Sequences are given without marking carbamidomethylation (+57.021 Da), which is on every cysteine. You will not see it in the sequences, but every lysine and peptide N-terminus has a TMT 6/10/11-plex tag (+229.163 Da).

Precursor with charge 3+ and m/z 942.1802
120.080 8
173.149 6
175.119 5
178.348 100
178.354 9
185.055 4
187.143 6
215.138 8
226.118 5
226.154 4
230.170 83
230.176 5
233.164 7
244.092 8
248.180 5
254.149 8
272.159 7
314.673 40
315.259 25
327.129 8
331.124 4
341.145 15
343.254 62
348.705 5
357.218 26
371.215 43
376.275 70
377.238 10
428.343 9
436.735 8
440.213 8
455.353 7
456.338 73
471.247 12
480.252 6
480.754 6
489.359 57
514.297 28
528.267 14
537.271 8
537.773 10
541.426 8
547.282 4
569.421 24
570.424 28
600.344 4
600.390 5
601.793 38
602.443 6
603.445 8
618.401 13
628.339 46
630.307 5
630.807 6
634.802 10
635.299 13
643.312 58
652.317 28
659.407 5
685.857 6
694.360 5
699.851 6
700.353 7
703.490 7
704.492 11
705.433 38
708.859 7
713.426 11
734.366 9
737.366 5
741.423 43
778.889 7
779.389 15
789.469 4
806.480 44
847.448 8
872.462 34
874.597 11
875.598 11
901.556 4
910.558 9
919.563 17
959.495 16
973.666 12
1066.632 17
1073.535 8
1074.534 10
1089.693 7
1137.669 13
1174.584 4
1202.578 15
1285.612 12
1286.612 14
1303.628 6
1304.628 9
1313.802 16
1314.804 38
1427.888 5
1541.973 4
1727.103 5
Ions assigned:
* 376.275 = y1
* 489.359 = y2
* 618.401 = y3
* 705.433 = y4
* 806.480 = y5
* 919.563 = y6
* 1066.632 = y7
* 1137.669 = y8
* 377.238 = b1
* 514.297 = b2
* 628.339 = b3
* 314.673 = b3^2
* 741.423 = b4
* 371.215 = b4^2
* 872.462 = b5
* 436.735 = b5^2
* 959.495 = b6
* 480.252 = b6^2
* 1073.535 = b7
* 537.271 = b7^2
* 1202.578 = b8
* 601.793 = b8^2
* 1303.628 = b9
* 652.317 = b9^2
* 708.859 = b10^2
* 737.366 = b11^2
* 600.390 = y3-18
* 901.556 = y6-18
* 471.247 = b6-18^2
* 528.267 = b7-18^2
* 1285.612 = b9-18
* 1286.612 = b9-17
* 643.312 = b9-18^2
* 699.851 = b10-18^2
* 778.889 = b12-18^2
* 600.344 = a3
* 713.426 = a4
* 1174.584 = a8
* 187.143 = TI-28 internal
* 215.138 = TI internal
* 244.092 = NE internal
* 254.149 = TIG-18 internal
* 272.159 = TIG internal
* 331.124 = SNE internal
* 120.080 = immonium F
* 230.170 = tag ion
* 480.754 = b6^2+i
* 537.773 = b7^2+i
* 700.353 = b10-18^2+i
* 1074.534 = b7+i
* 1304.628 = b9+i
Best match: FHNIMSNETIGTLAFLTSEIK [almost certain, 99%]
Chemical formula: C122[13C]8H208N28[15N]2O37S
Monoisotopic mass: 2823.5246 Da
Error: -2.1 ppm
Residues whose order the peaks leave open: T12-L13

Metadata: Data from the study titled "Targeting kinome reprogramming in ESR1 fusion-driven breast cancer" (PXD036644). Organisms in this study: Homo sapiens and Mus musculus. Recorded for this sample: material: patient-derived xenograft tumor; clinical group: ER-positive breast cancer; fraction: 05. Proteolytic enzyme: trypsin. Peptides were fragmented with HCD and the spectra were recorded on LTQ Orbitrap.